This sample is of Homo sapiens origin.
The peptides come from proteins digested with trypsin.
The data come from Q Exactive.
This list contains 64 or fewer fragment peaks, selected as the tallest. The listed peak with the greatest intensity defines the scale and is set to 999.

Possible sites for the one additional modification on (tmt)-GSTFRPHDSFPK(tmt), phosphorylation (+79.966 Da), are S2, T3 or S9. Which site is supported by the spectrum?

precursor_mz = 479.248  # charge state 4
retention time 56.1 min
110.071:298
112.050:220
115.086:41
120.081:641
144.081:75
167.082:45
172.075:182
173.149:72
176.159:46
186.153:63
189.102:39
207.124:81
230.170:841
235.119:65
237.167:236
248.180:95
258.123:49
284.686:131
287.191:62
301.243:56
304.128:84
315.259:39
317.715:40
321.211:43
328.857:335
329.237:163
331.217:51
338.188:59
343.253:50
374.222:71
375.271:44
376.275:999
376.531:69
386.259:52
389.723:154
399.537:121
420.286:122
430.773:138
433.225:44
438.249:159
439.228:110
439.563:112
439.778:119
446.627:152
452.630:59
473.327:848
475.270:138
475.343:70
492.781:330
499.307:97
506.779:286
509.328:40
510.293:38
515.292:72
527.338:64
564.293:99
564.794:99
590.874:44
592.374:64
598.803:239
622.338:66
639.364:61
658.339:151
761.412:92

The site is S9: (tmt)-GSTFRPHDS(ph)FPK(tmt). The ions b5 2+ at 389.723, b6 2+ at 438.249 and b7 2+ at 506.779 fit S9 and not T3. The evidence from b5 2+ at 389.723, b6 2+ at 438.249 and b7 2+ at 506.779 fits S9 and not S2.

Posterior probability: 99%
Interpreted peaks: y1 (376.275) | y2 (473.327) | tag ion (230.170) | Imm-F (120.081) | Imm-H (110.071) | b7 2+ (506.779) | b9-H3PO4 2+ (598.803) | y2 2+ (237.167) | b6 2+ (438.249) | b5 2+ (389.723) | b3 (475.270) | b8 2+ iso1 (564.794) | b8 2+ (564.293) | b5-NH3 (761.412) | internal PH-CO (207.124) | b2 (374.222) | b8 3+ (376.531) | b4 (622.338) | internal PH (235.119) | b1 (287.191) | b7 3+ (338.188)